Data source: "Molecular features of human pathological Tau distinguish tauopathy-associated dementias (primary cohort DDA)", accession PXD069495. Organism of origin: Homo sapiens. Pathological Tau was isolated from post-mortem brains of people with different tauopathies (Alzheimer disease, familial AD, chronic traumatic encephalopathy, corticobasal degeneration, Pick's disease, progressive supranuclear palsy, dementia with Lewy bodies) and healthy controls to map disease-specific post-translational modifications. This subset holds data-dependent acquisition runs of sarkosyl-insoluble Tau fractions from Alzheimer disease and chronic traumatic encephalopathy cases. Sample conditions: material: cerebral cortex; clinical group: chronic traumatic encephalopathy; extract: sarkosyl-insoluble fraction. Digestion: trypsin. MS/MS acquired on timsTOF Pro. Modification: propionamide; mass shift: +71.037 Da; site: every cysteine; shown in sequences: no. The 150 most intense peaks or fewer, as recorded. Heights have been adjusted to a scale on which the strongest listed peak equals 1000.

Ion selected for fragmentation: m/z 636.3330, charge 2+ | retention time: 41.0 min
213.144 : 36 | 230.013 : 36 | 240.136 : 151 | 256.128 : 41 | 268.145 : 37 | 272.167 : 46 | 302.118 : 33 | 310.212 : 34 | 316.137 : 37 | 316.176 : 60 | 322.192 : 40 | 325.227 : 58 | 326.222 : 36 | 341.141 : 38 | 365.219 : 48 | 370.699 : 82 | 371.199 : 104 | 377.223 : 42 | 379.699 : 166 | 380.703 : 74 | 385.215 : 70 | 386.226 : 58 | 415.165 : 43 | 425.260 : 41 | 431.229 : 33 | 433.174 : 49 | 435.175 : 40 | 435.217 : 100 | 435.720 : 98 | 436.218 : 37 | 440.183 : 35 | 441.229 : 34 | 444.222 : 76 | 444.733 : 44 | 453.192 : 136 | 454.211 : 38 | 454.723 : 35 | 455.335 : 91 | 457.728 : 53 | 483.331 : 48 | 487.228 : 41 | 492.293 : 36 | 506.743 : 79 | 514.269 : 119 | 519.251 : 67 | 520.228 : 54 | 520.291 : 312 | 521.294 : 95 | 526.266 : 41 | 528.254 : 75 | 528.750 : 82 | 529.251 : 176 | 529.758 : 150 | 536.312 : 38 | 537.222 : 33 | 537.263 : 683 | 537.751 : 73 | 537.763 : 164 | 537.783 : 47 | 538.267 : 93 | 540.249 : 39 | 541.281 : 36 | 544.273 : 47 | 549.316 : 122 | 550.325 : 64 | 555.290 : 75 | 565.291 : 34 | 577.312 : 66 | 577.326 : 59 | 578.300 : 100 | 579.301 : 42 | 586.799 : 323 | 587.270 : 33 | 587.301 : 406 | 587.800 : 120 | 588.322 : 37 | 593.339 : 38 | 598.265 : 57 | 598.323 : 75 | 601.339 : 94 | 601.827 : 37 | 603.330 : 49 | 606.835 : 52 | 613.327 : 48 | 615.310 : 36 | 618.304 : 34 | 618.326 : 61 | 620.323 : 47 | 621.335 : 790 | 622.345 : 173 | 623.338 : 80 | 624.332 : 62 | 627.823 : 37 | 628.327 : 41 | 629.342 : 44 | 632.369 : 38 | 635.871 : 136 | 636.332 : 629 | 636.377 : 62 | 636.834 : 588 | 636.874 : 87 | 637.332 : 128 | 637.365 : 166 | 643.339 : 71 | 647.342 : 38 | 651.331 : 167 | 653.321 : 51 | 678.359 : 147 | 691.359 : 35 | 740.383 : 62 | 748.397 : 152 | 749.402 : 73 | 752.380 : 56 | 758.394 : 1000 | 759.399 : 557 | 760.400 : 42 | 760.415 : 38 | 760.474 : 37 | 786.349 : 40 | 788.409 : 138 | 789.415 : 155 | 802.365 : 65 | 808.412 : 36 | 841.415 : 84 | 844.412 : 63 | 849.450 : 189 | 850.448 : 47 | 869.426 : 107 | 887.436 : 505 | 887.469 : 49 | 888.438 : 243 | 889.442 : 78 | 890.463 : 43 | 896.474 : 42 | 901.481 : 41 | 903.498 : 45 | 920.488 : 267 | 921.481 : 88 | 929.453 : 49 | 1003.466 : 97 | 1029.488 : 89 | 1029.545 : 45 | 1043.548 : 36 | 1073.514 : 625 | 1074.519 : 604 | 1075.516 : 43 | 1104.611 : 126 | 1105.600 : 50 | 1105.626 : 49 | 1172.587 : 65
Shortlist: {"VVWEHTFTPR": "99%"}
PTMs: none | Calculated monoisotopic mass: 1270.6459 Da | Precursor error: +4.4 ppm | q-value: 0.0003 | Source protein: Nck-associated protein 1 (NCKAP1, Q9Y2A7) | Organism: Homo sapiens | Order not fixed by the main ion series: F7-T8, P9-R10
Ion assignments:
y2: 272.167
y4: 520.291
y5: 621.335
y6: 758.394
y6(2+): 379.699
y7: 887.436
y7(2+): 444.222
y8: 1073.514
y8(2+): 537.263
y9: 1172.587
y9(2+): 586.799
b4: 514.269
b5: 651.331
b6: 752.380
y5-18: 603.330
y6-18: 740.383
y6-18(2+): 370.699
y7-18: 869.426
y7-18(2+): 435.217
y8-18(2+): 528.254
y8-17(2+): 528.750
precursor-17(2+): 627.823
precursor(2+): 636.332
internal WEH-18: 435.175
internal WEH: 453.192
internal HTFT: 487.228
y7-18(2+) M+1: 435.720
y7-18(2+) M+2: 436.218
y4 M+1: 521.294
y8(2+) M+1: 537.763
y8(2+) M+2: 538.267
y9(2+) M+1: 587.301
y9(2+) M+2: 587.800
precursor-17(2+) M+1: 628.327
precursor(2+) M+1: 636.834
precursor(2+) M+2: 637.332
y6 M+1: 759.399
y6 M+2: 760.400
y7 M+1: 888.438
y7 M+2: 889.442
y8 M+1: 1074.519
y8 M+2: 1075.516